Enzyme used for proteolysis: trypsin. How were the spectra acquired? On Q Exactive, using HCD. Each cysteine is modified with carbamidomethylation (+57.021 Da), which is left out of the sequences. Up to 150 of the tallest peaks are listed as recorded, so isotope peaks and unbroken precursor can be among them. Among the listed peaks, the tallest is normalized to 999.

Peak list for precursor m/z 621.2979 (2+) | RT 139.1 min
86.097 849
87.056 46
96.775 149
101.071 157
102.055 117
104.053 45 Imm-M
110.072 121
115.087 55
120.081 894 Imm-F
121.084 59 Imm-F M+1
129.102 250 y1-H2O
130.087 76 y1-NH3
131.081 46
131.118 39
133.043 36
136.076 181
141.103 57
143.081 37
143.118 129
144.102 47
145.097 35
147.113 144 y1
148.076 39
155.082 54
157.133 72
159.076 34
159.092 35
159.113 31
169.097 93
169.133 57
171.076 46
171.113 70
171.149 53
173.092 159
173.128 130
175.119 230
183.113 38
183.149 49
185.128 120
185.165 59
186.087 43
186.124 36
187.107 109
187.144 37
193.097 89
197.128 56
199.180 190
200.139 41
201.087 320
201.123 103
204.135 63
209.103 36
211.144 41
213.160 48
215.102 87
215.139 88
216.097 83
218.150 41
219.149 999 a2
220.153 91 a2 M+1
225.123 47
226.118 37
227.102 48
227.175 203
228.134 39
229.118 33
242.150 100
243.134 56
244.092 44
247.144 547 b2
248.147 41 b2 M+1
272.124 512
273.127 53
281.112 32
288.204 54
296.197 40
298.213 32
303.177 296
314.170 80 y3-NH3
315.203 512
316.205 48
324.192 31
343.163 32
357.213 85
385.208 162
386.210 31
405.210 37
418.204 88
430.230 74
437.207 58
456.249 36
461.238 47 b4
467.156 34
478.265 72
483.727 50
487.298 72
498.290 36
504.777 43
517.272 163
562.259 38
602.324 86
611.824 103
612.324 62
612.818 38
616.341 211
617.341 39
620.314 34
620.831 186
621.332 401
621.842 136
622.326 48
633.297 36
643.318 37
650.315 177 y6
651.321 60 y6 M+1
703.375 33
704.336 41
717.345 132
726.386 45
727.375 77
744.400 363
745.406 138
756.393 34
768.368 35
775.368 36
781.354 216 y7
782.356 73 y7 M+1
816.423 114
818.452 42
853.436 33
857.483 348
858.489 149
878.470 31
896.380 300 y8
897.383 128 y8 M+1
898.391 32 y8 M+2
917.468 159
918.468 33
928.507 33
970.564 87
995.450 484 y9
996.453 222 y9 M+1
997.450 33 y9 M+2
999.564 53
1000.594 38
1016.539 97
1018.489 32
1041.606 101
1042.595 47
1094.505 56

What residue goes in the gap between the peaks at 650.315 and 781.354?
Spacing 131.039 -> methionine (M), residue mass 131.040.

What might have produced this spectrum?
FVVDMGFDPSK
Confidence in the match: 0.99
Other contenders: nothing close

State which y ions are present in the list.
y1, y6, y7, y8 and y9.